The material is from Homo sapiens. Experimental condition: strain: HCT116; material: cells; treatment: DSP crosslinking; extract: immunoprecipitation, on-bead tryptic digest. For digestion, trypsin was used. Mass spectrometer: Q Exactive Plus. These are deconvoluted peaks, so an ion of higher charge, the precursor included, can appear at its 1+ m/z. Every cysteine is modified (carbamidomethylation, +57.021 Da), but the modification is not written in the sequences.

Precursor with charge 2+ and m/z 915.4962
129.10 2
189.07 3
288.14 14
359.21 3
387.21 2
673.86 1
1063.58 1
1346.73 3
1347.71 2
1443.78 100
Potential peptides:
- MGVVPPGTQVEQLLYAK (prob. 0.90)
Modifications: none; Error: +1.2 ppm; Explained intensity: 98%; Bond coverage: 4 of 16; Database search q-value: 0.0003; Order not shown by the fragments: M1-G2, P6-K17
Explained peaks:
129.10 2 y1-H2O
189.07 3 b2
288.14 14 b3
359.21 3 a4
387.21 2 b4
673.86 1 y12++
1063.58 1 n/a
1346.73 3 y12
1347.71 2 n/a
1443.78 100 y13